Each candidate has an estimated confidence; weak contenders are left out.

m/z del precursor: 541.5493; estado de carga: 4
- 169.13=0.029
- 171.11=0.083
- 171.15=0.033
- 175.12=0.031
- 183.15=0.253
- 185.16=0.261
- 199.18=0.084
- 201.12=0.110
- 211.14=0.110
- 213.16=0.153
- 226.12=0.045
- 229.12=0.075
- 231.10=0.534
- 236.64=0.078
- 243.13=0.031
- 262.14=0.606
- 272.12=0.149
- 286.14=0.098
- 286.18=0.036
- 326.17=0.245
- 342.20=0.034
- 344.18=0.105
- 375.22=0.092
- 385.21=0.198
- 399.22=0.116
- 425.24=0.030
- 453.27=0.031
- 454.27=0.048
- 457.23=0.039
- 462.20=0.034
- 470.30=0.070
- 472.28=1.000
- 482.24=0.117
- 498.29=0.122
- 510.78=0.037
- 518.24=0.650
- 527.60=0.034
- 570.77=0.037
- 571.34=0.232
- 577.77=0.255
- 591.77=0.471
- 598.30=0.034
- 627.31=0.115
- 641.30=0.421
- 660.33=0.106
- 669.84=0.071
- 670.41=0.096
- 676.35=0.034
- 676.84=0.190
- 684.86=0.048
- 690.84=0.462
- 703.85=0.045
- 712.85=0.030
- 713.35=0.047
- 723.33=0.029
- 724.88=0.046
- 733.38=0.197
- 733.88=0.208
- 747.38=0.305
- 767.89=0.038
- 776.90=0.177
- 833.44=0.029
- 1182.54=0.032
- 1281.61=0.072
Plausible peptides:
#1 IVGDLISPSDFVVLVVPIDK + a potassium ion in place of a proton (+37.956 Da) (site open) - 0.90
Measured neutral mass: 2162.168 Da
Assignments:
- 169.13=0.029 (n/a)
- 171.11=0.083 (n/a)
- 171.15=0.033 (n/a)
- 175.12=0.031 (n/a)
- 183.15=0.253 (n/a)
- 185.16=0.261 (a2)
- 199.18=0.084 (n/a)
- 201.12=0.110 (n/a)
- 211.14=0.110 (n/a)
- 213.16=0.153 (b2)
- 226.12=0.045 (n/a)
- 229.12=0.075 (n/a)
- 231.10=0.534 (n/a)
- 236.64=0.078 (y4++)
- 243.13=0.031 (n/a)
- 262.14=0.606 (y2)
- 272.12=0.149 (internal VGD)
- 286.14=0.098 (internal GDL)
- 286.18=0.036 (y5++)
- 326.17=0.245 (internal PID)
- 342.20=0.034 (internal DLI)
- 344.18=0.105 (n/a)
- 375.22=0.092 (y3)
- 385.21=0.198 (b4)
- 399.22=0.116 (internal GDLI)
- 425.24=0.030 (internal VPID)
- 453.27=0.031 (n/a)
- 454.27=0.048 (y4-H2O)
- 457.23=0.039 (n/a)
- 462.20=0.034 (n/a)
- 470.30=0.070 (a5)
- 472.28=1.000 (y4)
- 482.24=0.117 (n/a)
- 498.29=0.122 (b5)
- 510.78=0.037 (n/a)
- 518.24=0.650 (n/a)
- 527.60=0.034 (n/a)
- 570.77=0.037 (n/a)
- 571.34=0.232 (y5)
- 577.77=0.255 (n/a)
- 591.77=0.471 (n/a)
- 598.30=0.034 (n/a)
- 627.31=0.115 (n/a)
- 641.30=0.421 (n/a)
- 660.33=0.106 (n/a)
- 669.84=0.071 (n/a)
- 670.41=0.096 (y6)
- 676.35=0.034 (y12-NH3++)
- 676.84=0.190 (n/a)
- 684.86=0.048 (y12++)
- 690.84=0.462 (n/a)
- 703.85=0.045 (n/a)
- 712.85=0.030 (n/a)
- 713.35=0.047 (n/a)
- 723.33=0.029 (n/a)
- 724.88=0.046 (y13-NH3++)
- 733.38=0.197 (y13++)
- 733.88=0.208 (y13++ iso1)
- 747.38=0.305 (n/a)
- 767.89=0.038 (y14-H2O++)
- 776.90=0.177 (y14++)
- 833.44=0.029 (y15++)
- 1182.54=0.032 (b11)
- 1281.61=0.072 (b12)

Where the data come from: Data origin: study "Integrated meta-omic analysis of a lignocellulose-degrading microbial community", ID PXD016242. Sample conditions: organism: SEM1b microbial consortium (Ruminiclostridium thermocellum, Coprothermobacter proteolyticus, Methanothermobacter thermautotrophicus and others); material: cells from culture; medium: spruce cellulose medium; time: 18 h. Digestion protease: trypsin. MS/MS on Q Exactive, fragmentation by HCD.